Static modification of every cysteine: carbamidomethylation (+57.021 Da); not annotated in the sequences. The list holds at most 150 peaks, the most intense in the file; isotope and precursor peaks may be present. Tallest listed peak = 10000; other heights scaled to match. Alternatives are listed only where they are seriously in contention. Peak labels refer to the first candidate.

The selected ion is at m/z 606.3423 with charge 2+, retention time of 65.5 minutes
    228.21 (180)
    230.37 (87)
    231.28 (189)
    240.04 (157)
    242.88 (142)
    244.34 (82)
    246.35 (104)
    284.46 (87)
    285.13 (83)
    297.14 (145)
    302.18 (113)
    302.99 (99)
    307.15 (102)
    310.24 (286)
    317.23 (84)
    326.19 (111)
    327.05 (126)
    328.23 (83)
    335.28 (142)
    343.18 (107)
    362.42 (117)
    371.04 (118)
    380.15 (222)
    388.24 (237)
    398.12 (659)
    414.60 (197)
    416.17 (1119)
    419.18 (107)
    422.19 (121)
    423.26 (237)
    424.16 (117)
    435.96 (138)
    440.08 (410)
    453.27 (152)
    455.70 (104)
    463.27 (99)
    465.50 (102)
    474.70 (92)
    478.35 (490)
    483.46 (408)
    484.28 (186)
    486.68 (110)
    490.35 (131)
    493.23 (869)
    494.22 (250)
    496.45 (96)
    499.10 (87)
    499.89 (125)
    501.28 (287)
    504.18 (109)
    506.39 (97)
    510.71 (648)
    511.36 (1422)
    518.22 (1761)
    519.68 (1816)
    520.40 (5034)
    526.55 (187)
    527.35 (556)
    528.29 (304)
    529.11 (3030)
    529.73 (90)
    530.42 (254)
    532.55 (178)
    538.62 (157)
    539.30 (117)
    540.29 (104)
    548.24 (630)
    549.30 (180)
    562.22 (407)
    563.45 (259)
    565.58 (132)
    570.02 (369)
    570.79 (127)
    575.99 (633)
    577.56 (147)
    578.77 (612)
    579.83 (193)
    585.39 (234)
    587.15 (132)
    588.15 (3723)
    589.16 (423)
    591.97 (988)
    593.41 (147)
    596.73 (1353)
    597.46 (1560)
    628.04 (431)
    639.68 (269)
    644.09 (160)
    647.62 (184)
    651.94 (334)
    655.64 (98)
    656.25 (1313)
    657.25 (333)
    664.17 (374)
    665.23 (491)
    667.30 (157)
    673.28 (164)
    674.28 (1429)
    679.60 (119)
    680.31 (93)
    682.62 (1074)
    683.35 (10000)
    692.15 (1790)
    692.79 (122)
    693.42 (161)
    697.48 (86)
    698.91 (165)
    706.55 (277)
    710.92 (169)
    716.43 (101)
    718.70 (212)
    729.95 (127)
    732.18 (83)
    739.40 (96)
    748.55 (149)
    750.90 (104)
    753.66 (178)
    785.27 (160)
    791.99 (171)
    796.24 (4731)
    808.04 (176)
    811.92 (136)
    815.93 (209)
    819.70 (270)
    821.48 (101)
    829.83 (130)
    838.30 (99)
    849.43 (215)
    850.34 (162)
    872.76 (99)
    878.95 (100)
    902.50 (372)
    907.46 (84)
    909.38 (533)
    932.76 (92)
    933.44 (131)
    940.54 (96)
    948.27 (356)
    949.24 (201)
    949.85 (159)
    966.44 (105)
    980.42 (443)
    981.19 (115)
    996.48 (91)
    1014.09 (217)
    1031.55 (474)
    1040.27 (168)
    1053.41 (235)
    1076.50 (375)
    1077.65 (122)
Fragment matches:
  398.12 b5-H2O
  416.17 b5
  423.26 y3
  518.22 y9-H2O(2+)
  520.40 y4
  529.11 b6
  597.46 precursor-H2O(2+)
  664.17 a7
  665.23 y5-H2O
  674.28 b7-H2O
  683.35 y5
  692.15 b7
  796.24 y6
  902.50 b9
  909.38 y7
  1031.55 b10
  1053.41 y9
Call: ASSGLLYPLER(+6.02) (99%)
PTMs: a heavy SILAC label on R11; Elemental formula: C48[13C]6H88N14O17; Calculated monoisotopic mass: 1210.6653 Da; Error: +3.9 ppm; Matched intensity: 48%; Backbone bonds with an ion: 8 of 10; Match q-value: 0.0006; From protein: FACT complex subunit SSRP1 (Ssrp1, Q08943); Measured neutral mass: 1210.670 Da

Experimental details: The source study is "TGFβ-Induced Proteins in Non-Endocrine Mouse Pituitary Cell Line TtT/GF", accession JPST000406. Source organism: Mus musculus. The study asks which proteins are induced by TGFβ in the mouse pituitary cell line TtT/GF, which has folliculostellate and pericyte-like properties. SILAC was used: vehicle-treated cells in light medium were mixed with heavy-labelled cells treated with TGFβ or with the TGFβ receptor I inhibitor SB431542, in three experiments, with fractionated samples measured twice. The sample: strain: TtT/GF; material: cultured cells; silac mix: vehicle (light) and SB431542 TGFβ receptor I inhibitor (heavy); fraction: fraction 11. Peptides were generated by digestion with trypsin. Data acquired on LTQ Orbitrap. MS2 resolution: low (0.5 m/z tolerance).